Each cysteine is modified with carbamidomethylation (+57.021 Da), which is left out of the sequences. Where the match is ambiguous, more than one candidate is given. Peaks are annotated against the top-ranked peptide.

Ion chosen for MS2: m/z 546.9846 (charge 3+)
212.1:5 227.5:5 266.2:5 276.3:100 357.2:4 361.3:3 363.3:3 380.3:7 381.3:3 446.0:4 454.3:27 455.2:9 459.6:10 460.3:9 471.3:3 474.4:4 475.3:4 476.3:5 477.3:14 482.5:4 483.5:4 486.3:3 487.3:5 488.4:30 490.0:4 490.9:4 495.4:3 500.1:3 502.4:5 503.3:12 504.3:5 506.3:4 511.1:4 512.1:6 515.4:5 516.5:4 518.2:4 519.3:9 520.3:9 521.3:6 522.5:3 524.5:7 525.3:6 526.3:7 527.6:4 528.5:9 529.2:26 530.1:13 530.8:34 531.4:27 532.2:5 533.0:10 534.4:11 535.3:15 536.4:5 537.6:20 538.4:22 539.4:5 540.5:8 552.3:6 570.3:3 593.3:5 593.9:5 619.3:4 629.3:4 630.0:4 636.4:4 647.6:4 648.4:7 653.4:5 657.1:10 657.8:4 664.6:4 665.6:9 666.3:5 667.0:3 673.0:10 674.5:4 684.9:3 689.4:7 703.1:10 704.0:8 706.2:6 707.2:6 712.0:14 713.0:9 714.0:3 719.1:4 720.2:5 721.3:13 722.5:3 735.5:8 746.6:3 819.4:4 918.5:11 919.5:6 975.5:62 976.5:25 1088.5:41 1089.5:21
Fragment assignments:
- 357.2: y3
- 454.3: y4
- 276.3: y5(2+)
- 721.3: y7
- 361.3: y7(2+)
- 819.4: b7
- 918.5: b8
- 459.6: b8(2+)
- 975.5: b9
- 488.4: b9(2+)
- 1088.5: b10
- 455.2: y4 isotope
- 722.5: y7 isotope
- 919.5: b8 isotope
- 976.5: b9 isotope
- 1089.5: b10 isotope
Best match: LLGQFM[Oxidation]LVGIPPAPR[Methyl]
Chance of being right: 0.85
Formula: C77H127N19O18S; Monoisotopic mass: 1637.9327 Da; Mass error: -0.5 ppm; Cleavages seen: 6 of 14; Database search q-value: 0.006; Observed mass: 1637.932 Da

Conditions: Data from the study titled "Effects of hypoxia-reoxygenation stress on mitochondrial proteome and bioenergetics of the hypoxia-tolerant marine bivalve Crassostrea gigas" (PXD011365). Taxon: Magallana gigas. Conditions of this sample: material: gill mitochondria; extract: phosphoprotein-enriched mitochondrial proteins. Protease used: trypsin. These are CID spectra. The fragment scans are low resolution (about ±0.5 m/z).